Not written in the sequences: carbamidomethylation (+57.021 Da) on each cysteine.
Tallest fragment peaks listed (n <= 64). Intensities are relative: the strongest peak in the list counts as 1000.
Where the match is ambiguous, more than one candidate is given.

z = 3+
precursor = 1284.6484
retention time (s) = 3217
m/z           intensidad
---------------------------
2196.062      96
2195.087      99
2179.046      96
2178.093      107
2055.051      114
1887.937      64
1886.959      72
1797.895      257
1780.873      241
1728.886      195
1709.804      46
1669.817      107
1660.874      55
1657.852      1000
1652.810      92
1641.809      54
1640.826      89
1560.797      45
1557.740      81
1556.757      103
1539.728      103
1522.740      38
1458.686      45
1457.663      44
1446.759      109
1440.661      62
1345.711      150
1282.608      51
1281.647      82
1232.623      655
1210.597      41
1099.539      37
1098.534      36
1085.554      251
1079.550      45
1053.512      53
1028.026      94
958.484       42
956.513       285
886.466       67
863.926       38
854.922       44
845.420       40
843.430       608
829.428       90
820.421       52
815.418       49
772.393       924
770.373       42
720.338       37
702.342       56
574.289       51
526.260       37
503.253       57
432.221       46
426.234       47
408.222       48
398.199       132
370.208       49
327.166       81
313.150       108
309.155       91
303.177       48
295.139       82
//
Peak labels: 295.139 = int(PNT-H2O), 303.177 = y3, 313.150 = int(PNT), 327.166 = int(APAS), 426.234 = int(PNTI), 432.221 = y4, 503.253 = y5, 574.289 = y6, 702.342 = int(PNTIFE), 720.338 = b13-H2O++, 770.373 = b14-NH3++, 772.393 = y8, 820.421 = y16-H2O++, 829.428 = y16++, 843.430 = y9, 854.922 = b16-H2O++, 863.926 = b16++, 956.513 = y10, 1028.026 = y21++, 1053.512 = b21-H2O++, 1085.554 = y11, 1232.623 = y12, 1345.711 = y13, 1440.661 = b13-NH3, 1446.759 = y14, 1457.663 = b13, 1539.728 = b14-NH3, 1556.757 = b14, 1560.797 = y15, 1640.826 = y16-NH3, 1652.810 = b15-NH3, 1657.852 = y16, 1669.817 = b15, 1709.804 = b16-NH3, 1728.886 = y17, 1780.873 = b17-NH3, 1797.895 = b17, 1886.959 = y19, 2055.051 = y21, 2195.087 = b22
Top candidate: QFLDSQGSLWHSAVLGAPASAAPNTIFELAPTAAEAGR, confident
Molecular formula: C172H263N47O54
Calculated mass: 3850.9279 Da
Bond coverage: 20 of 37
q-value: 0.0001
Stretches of unproven order: Q1-A13, P18-A19, S20-A21, P31-T32, A36-R38

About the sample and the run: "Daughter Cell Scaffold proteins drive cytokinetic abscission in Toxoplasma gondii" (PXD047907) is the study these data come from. The origin of the sample is Toxoplasma gondii GT1. Recorded for this sample: material: tachyzoites. Proteins were proteolysed with trypsin. The mass spectrometer was Q Exactive.